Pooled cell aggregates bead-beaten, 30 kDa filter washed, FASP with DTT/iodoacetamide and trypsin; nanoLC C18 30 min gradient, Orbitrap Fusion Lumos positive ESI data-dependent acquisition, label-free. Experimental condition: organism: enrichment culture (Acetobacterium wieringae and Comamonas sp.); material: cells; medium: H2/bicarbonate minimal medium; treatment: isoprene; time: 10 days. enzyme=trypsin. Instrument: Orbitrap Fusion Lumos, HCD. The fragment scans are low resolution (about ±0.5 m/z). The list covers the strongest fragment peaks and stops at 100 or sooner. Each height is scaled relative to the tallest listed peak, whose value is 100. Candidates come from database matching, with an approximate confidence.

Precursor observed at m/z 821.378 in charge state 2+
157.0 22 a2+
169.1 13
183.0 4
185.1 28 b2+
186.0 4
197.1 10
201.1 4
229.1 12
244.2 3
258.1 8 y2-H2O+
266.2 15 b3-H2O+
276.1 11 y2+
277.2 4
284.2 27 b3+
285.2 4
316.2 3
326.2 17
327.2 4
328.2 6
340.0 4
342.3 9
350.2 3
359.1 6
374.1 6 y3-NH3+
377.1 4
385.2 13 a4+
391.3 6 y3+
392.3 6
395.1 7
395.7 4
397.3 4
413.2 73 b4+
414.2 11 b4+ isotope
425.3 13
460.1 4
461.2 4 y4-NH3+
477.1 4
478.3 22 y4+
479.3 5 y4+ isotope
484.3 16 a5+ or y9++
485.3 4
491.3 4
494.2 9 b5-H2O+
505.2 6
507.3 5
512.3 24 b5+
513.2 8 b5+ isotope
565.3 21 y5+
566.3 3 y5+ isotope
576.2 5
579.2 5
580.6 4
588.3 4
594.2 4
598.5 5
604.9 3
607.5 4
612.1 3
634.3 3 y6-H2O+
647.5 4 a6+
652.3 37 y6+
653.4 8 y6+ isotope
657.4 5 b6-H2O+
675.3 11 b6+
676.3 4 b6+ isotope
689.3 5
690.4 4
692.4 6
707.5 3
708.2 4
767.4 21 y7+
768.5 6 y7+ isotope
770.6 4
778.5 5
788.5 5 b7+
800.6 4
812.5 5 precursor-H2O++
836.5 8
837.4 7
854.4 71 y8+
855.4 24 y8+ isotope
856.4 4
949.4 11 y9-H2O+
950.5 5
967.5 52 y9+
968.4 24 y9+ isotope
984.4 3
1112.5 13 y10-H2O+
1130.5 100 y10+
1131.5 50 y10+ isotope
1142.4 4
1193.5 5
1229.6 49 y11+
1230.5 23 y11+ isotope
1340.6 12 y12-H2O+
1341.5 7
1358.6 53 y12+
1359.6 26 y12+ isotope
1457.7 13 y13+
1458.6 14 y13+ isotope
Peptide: SPVEVYLSDSSSDEK - near certain
Formula: C69H108N16O30
Theoretical neutral mass: 1640.7417 Da
Bonds covered: 12 of 14